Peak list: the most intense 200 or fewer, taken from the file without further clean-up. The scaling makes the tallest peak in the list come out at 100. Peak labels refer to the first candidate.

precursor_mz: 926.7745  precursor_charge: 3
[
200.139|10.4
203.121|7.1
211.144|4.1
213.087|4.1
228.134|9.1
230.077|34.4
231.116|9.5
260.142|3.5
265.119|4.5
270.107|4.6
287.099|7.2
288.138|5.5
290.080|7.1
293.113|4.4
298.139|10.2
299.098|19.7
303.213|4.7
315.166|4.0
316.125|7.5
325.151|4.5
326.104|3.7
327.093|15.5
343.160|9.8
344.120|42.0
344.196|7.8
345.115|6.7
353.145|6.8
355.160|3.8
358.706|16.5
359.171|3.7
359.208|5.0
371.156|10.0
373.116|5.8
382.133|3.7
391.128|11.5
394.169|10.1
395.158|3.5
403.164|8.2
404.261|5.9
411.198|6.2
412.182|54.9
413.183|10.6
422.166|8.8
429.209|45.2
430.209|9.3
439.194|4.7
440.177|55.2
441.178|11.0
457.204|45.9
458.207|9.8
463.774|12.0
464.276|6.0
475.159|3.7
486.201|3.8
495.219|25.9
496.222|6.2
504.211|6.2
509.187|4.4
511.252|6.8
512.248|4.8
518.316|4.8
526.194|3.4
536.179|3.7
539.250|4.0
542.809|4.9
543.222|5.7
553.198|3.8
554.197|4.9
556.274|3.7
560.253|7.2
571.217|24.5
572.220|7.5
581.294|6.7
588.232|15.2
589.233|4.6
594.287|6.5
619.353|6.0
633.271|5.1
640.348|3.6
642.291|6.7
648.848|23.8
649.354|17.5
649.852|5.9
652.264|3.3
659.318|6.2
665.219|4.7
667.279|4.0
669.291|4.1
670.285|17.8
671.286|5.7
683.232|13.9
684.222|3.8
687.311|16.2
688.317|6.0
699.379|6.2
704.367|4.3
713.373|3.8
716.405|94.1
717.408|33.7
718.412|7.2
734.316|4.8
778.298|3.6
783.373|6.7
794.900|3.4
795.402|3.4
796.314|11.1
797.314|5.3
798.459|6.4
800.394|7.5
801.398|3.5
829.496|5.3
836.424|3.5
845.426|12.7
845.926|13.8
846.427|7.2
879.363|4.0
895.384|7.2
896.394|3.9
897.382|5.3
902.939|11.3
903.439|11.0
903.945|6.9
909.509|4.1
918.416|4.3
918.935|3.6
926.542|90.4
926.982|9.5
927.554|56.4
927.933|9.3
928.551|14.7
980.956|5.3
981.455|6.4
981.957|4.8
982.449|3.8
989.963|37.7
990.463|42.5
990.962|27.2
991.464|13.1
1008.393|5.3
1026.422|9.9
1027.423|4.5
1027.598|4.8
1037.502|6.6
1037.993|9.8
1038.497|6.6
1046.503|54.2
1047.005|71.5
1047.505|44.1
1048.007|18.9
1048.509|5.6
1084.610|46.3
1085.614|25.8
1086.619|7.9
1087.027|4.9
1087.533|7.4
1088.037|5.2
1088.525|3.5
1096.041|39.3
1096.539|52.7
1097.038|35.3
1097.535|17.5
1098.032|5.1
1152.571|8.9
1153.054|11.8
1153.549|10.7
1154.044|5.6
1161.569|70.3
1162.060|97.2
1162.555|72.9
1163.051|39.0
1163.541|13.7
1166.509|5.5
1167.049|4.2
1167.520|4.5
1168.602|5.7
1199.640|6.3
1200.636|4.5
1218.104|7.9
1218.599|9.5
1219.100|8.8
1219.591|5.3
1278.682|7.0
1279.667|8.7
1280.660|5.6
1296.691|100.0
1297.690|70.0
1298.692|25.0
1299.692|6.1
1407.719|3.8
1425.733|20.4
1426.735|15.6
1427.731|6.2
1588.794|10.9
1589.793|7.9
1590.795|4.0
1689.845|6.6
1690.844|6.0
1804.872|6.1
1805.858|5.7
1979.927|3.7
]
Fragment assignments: 303.213 y2 +RK, 404.261 y3 +T, 619.353 y5 +TN, 716.405 y6 +P, 358.706 y6^2, 829.496 y7 +L, 463.774 y8^2 +P, 1027.598 y9 +T, 1084.610 y10 +G, 542.809 y10^2, 1199.640 y11 +D, 1296.691 y12 +P, 648.848 y12^2, 1425.733 y13 +E, 713.373 y13^2, 1588.794 y14 +Y, 794.900 y14^2, 1689.845 y15 +T, 845.426 y15^2, 1804.872 y16 +D, 902.939 y16^2, 989.963 y17^2 +C(pam), 1046.503 y18^2 +L, 1096.041 y19^2 +V, 1161.569 y20^2 +M, 1218.104 y21^2 +I, 230.077 b3 +GGD, 344.120 b4 +N, 457.204 b5 +I, 687.311 b7 +MV, 800.394 b8 +L, 699.379 y6-17, 909.509 y8-17, 1278.682 y12-18, 1279.667 y12-17, 1407.719 y13-18, 704.367 y13-18^2, 836.424 y15-18^2, 980.956 y17-18^2, 1037.502 y18-18^2, 1037.993 y18-17^2, 1087.027 y19-18^2, 1087.533 y19-17^2, 1153.054 y20-17^2, 327.093 b4-17, 439.194 b5-18, 440.177 b5-17, 571.217 b6-17, 670.285 b7-17, 783.373 b8-17, 316.125 a4, 429.209 a5, 659.318 a7, 200.139 internal-NI-28, 203.121 internal-MV-28, 211.144 internal-PL, 213.087 internal-PD, 228.134 internal-NI, 231.116 internal-MV, 260.142 internal-LC(pam)-28, 265.119 internal-TY, 270.107 internal-PDG, 287.099 internal-GDN, 288.138 internal-LC(pam), 290.080 internal-C(pam)D, 293.113 internal-YE, 343.160 internal-DNI, 371.156 internal-PDGT, 373.116 internal-C(pam)DT-18, 391.128 internal-C(pam)DT, 403.164 internal-LC(pam)D, 504.211 internal-LC(pam)DT, 509.187 internal-DTYE, 581.294 internal-PDGTPL, 359.208 y6^2+i, 430.209 a5+i, 441.178 b5-17+i, 458.207 b5+i, 464.276 y8^2+i, 572.220 b6-17+i, 649.354 y12^2+i, 649.852 y12^2+2i, 671.286 b7-17+i, 688.317 b7+i, 717.408 y6+i, 718.412 y6+2i, 795.402 y14^2+i, 801.398 b8+i, 845.926 y15^2+i, 846.427 y15^2+2i, 903.439 y16^2+i, 903.945 y16^2+2i, 981.455 y17-18^2+i, 981.957 y17-18^2+2i, 990.463 y17^2+i, 990.962 y17^2+2i, 991.464 y17^2+3i, 1038.497 y18-17^2+i, 1047.005 y18^2+i, 1047.505 y18^2+2i, 1048.007 y18^2+3i, 1085.614 y10+i, 1086.619 y10+2i, 1088.037 y19-17^2+i, 1096.539 y19^2+i, 1097.038 y19^2+2i, 1097.535 y19^2+3i, 1153.549 y20-17^2+i, 1154.044 y20-17^2+2i, 1162.060 y20^2+i, 1162.555 y20^2+2i, 1163.051 y20^2+3i, 1200.636 y11+i, 1218.599 y21^2+i, 1219.100 y21^2+2i, 1280.660 y12-17+i, 1297.690 y12+i, 1298.692 y12+2i, 1299.692 y12+3i, 1426.735 y13+i, 1427.731 y13+2i, 1589.793 y14+i, 1590.795 y14+2i, 1690.844 y15+i
Peptide call: GGDNIMVLC(pam)DTYEPDGTPLPTNTRK
Match probability: 90%
Formula: C117H188N32O42S2; Monoisotopic mass: 2777.3000 Da; Bond coverage: 20 of 24; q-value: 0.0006

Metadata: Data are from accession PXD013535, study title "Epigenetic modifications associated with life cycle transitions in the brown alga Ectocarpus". Derived from Ectocarpus siliculosus. Conditions of this sample: strain: Ec32; material: histones from isolated nuclei; extract: acid-extracted histones, SDS-PAGE gel band, protease digest. Cleavage enzyme: trypsin. Peptides were fragmented with HCD and the spectra were recorded on Q Exactive HF-X.